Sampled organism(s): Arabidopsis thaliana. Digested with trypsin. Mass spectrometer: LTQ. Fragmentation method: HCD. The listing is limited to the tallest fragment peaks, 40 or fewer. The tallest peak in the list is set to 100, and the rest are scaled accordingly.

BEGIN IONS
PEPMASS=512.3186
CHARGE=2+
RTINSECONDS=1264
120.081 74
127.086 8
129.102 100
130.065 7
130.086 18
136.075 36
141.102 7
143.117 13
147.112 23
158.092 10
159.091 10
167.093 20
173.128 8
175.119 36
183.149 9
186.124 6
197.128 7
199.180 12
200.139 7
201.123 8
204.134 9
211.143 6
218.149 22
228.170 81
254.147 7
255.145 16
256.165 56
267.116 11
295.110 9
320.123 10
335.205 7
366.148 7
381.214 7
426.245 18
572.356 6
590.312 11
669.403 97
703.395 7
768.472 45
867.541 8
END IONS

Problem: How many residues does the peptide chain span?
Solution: 10 residues.

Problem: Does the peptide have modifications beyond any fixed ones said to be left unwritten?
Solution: The answer is yes: carbamidomethylation on the N-terminus.

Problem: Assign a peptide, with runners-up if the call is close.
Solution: [+57.0215]-VVVPGVIGAR
Confidence in the match: 0.85
Could also be: something else (0.15)

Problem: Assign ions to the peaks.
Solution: a1 (129.102); y1-NH3 (158.092); y1 (175.119); internal-VP (197.128); a2 (228.170); internal-VPG (254.147); b2 (256.165); y7++ (335.205); y6 (572.356); y7 (669.403); y8 (768.472); y9 (867.541)

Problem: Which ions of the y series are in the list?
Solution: y1, y6, y7, y8 and y9.

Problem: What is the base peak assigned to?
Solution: m/z 129.102 is labelled a1, which refers to the first residue (V), charge 1+, minus CO.

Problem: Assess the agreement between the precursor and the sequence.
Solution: Calculated m/z: 512.3191; error: -1.0 ppm.

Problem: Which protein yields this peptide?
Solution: Sulfite oxidase (SOX, Q9S850), residues 208 to 217; the same sequence is also encoded elsewhere (other genes: 1).